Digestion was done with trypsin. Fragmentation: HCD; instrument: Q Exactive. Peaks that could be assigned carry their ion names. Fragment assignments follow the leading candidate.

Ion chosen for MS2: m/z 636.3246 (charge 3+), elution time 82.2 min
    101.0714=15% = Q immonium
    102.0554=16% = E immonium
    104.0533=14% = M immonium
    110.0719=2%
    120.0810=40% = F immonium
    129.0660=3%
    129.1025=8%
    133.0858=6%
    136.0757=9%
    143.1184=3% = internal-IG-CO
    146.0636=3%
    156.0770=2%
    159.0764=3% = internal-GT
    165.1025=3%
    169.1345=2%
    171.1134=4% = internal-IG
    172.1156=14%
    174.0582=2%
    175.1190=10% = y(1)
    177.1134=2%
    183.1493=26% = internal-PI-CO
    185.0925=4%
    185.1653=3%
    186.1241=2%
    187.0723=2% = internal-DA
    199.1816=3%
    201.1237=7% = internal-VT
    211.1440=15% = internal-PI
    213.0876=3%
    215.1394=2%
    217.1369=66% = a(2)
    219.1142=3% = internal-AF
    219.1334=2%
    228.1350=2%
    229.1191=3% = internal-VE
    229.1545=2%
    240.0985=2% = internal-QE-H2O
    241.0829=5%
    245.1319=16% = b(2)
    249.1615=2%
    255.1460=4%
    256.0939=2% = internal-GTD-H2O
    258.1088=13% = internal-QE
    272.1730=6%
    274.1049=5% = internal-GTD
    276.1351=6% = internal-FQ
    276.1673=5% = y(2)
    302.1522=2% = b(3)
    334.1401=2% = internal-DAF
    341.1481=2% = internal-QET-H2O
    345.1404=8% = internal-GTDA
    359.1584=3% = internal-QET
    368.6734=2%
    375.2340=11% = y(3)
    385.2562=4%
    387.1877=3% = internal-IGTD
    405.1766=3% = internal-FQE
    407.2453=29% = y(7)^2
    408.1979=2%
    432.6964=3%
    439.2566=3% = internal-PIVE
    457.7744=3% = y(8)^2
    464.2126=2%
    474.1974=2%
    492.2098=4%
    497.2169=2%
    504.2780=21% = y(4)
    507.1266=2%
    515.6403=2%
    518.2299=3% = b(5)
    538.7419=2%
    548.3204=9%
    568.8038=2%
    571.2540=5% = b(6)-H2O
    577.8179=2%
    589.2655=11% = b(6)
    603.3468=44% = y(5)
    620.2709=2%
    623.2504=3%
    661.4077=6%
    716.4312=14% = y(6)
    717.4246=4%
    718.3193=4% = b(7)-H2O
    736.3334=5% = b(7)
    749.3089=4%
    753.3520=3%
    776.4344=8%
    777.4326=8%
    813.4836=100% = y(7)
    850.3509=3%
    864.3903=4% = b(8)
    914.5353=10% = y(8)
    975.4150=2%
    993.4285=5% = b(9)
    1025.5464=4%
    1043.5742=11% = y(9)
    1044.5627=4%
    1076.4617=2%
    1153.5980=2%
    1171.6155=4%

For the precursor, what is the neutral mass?
It is 1905.952 Da, since (m/z − 1.00728) × 3 gives that value.

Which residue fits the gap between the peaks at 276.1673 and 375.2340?
With a residue mass of 99.0684, valine (V) matches the gap of 99.0667.

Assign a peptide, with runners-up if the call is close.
{"MIGTDAFQETPIVEVTR": "99%"}